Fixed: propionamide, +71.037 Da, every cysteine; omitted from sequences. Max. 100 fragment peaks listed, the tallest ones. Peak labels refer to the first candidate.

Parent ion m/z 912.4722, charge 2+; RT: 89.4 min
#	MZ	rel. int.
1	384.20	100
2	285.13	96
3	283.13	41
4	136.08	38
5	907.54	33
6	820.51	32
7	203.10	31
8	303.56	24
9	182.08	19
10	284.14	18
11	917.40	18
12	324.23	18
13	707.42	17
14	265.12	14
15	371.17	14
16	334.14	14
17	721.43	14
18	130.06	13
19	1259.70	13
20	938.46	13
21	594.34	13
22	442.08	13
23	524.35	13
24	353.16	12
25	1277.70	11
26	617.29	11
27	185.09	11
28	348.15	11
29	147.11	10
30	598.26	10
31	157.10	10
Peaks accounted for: 384.20 [b_3], 285.13 [b_2], 283.13 [y_2], 136.08 [imm Y], 907.54 [b_8], 820.51 [b_7], 203.10 [TT internal], 182.08 [y_1], 284.14 [PW internal], 917.40 [y_7], 324.23 [PLL internal], 707.42 [b_6], 265.12 [y_2-H2O], 371.17 [SPW internal], 1259.70 [b_11-H2O], 594.34 [b_5], 524.35 [PLLLS internal], 353.16 [SPW-H2O internal], 1277.70 [b_11], 185.09 [SP internal], 157.10 [SP-CO internal]
Assignment: FHVPLLLSPWSYTTY
Confidence: very strong
Elemental formula: C91H126N18O22
Intensity explained: 81%
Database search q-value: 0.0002
Protein: 5-hydroxyisourate hydrolase (URAH, A0A3Q1MKT2)
Protein positions: 270-284
Precursor neutral mass: 1822.930 Da
Termini: one end was not made by the enzyme
Stretches of unproven order: F1-H2, P4-L5, P9-S11, Y12-T13

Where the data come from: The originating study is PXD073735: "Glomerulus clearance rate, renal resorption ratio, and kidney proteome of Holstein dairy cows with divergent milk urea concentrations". Source organism: Bos taurus. Conditions of this sample: strain: German Holstein; material: kidney cortex and medulla; medium: total mixed ration, 15% crude protein. Digest: trypsin. For these measurements the instrument was Q Exactive HF.